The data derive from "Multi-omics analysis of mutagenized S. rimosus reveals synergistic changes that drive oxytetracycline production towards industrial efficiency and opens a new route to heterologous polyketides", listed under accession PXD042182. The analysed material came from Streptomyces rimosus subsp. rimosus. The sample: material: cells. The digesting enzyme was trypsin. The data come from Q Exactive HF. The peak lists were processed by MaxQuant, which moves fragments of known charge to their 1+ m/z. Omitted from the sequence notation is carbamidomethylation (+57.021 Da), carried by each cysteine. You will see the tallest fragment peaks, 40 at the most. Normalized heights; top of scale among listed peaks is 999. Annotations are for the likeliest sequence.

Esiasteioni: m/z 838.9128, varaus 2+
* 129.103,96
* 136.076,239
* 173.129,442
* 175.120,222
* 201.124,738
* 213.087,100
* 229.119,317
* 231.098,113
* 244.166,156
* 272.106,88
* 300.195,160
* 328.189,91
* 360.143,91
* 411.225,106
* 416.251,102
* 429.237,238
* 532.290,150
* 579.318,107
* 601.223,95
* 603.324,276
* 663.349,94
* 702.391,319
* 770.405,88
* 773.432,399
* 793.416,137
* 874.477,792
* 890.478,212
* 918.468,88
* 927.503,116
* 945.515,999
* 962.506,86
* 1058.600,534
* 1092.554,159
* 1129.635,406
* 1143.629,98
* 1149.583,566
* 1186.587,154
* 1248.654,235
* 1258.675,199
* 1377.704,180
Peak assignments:
y1	175.120
y5	532.290
y6	603.324
y7	702.391
y8	773.432
y9	874.477
y10	945.515
y11	1058.600
y12	1129.635
y13	1258.675
y10-18	927.503
b3-18	272.106
int(TE-18)	213.087
int(TE)	231.098
int(TEE)	360.143
Likeliest peptide: GMTEEALATAVAANTAR
Posterior probability: 0.90
Mods: none; Molecular formula: C68H117N21O26S; Theoretical neutral mass: 1675.8199 Da; Error: -5.3 ppm; Share of listed intensity explained: 49%; Bonds covered: 10 of 16; From protein: Deoxyribonuclease YcfH (ycfH, A0ABY3Z5A5); Organism: Streptomyces rimosus; Order not fixed by the main ion series: G1-E4, A13-A16